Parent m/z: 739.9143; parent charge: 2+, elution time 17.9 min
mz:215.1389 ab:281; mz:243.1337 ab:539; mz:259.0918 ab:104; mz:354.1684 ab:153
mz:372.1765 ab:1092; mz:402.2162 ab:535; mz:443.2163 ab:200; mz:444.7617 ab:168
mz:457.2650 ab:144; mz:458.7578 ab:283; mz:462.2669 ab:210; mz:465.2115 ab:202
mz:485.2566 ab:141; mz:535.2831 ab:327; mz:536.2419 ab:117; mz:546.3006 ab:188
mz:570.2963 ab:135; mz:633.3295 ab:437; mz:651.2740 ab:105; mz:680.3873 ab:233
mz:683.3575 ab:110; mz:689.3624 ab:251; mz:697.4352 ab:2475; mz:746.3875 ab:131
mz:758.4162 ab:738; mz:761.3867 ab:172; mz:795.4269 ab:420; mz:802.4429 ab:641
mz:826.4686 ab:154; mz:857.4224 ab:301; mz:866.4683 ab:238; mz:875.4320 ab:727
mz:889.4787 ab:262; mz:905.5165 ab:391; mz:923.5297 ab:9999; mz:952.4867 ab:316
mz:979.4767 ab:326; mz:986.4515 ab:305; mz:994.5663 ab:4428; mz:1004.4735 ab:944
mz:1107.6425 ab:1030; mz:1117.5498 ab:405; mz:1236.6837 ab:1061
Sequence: LEEIAPEPSLRPK (0.99)
Modified residues: none | Formula: C66H111N17O21 | Backbone bonds with an ion: 6 of 12 | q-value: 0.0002 | Precursor neutral mass: 1477.814 Da
Identified fragments: 215.1389 = a2 | 243.1337 = b2 | 259.0918 = EE internal | 354.1684 = b3-18 | 372.1765 = b3 | 457.2650 = a4 | 462.2669 = y8^2 | 485.2566 = b4 | 697.4352 = y6 | 826.4686 = y7 | 905.5165 = y8-18 | 923.5297 = y8 | 994.5663 = y9 | 1107.6425 = y10 | 1236.6837 = y11

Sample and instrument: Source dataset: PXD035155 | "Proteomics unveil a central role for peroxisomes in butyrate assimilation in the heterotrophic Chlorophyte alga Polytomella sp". Species sampled: Polytomella sp. SAG 198.80. The sample: strain: SAG 198.80; material: cells; medium: HBP medium with butyrate (1 gC/L); time: exponential growth phase. Enzyme: trypsin. Spectrometer: Q Exactive HF.